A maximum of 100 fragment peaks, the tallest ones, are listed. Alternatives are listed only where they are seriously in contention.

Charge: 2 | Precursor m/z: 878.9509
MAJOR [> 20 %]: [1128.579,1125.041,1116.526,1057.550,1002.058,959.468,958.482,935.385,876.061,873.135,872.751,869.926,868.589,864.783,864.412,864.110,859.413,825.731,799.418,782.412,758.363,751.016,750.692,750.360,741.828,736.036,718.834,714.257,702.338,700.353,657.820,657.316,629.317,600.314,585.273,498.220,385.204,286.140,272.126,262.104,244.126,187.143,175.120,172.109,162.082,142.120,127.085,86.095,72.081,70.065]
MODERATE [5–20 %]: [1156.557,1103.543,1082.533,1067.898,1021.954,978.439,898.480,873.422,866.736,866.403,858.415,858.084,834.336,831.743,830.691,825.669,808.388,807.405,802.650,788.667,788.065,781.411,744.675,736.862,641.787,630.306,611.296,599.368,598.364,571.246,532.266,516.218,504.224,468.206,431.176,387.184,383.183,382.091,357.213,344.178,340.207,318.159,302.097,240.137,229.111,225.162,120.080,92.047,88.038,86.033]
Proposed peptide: TLEGDIAVVTPEDIER
Confidence: 99%
Mods: none; Molecular formula: C75H125N19O29; Monoisotopic mass: 1755.8891 Da; Backbone bonds with an ion: 8 of 15; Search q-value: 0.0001; Residues the ladder does not order: T1-E3, G4-I6, P11-E12, D13-E15
Assignments:
- P immonium, 70.065
- V immonium, 72.081
- L/I immonium, 86.095
- D immonium, 88.038
- y1, 175.120
- a2, 187.143
- GDI internal, 286.140
- EGD internal, 302.097
- b3, 344.178
- b5-H2O, 498.220
- y4, 532.266
- b6-H2O, 611.296
- b6, 629.317
- b7, 700.353
- y6, 758.363
- b8-H2O, 781.411
- b8, 799.418
- y7, 859.413
- b9, 898.480
- y8, 958.482
- y9, 1057.550
- y10, 1128.579

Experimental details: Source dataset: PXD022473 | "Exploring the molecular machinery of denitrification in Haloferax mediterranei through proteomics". Derived from Haloferax mediterranei ATCC 33500. Recorded for this sample: strain: R-4 (ATCC 33500); material: membrane fraction (detergent micelles); genotype: wild type; treatment: anaerobic with 50 mM nitrate (denitrifying); time: 6 days anaerobic incubation; medium: 20% salt water with 0.5% yeast extract; extract: Triton X-100 solubilised membrane proteins; method: reversed-phase peptide LC, positive ESI QTOF, Auto MS/MS. The digestion used trypsin. Method used for fragmentation: CID.